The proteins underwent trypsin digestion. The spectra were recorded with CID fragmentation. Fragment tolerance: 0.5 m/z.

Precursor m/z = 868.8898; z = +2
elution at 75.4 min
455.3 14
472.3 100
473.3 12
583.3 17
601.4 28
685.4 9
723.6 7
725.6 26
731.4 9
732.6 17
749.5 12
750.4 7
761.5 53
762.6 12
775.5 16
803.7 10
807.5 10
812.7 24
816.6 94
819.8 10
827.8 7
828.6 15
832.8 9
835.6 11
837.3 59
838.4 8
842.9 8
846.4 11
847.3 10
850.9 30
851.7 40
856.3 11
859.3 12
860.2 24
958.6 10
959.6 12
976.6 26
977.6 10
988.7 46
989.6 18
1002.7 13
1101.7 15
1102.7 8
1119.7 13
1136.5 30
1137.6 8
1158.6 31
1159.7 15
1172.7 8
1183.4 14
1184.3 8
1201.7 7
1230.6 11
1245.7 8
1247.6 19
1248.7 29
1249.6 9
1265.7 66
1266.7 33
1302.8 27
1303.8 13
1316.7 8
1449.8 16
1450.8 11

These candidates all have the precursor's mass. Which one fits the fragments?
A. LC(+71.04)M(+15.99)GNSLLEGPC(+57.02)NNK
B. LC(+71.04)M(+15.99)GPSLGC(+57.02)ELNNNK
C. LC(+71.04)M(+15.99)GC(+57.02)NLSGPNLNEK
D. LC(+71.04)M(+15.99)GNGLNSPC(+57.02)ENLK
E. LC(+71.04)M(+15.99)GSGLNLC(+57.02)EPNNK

LC(+71.04)M(+15.99)GSGLNLC(+57.02)EPNNK, choice E. Compare the matched b and y ions: 5 for A, 8 for B, 5 for C, 7 for D and 15 for E.

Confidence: fairly high, 90%
Assignments:
| m/z | ion |
|---|---|
| 455.3 | y4-17 |
| 472.3 | y4 |
| 473.3 | y4 13C |
| 601.4 | y5 |
| 725.6 | y13(2+) |
| 731.4 | b7-18 |
| 749.5 | b7 |
| 750.4 | b7 13C |
| 761.5 | y6 |
| 762.6 | y6 13C |
| 812.7 | y14(2+) |
| 846.4 | b8-17 |
| 860.2 | precursor-18(2+) |
| 958.6 | b9-18 |
| 959.6 | b9-17 |
| 976.6 | b9 |
| 977.6 | b9 13C |
| 988.7 | y8 |
| 989.6 | y8 13C |
| 1101.7 | y9 |
| 1102.7 | y9 13C |
| 1119.7 | b10-17 |
| 1136.5 | b10 |
| 1137.6 | b10 13C |
| 1158.6 | y10 |
| 1159.7 | y10 13C |
| 1245.7 | y11 |
| 1247.6 | b11-18 |
| 1248.7 | b11-17 |
| 1249.6 | b11-17 13C |
| 1265.7 | b11 |
| 1266.7 | b11 13C |
| 1302.8 | y12 |
| 1303.8 | y12 13C |
| 1449.8 | y13 |
| 1450.8 | y13 13C |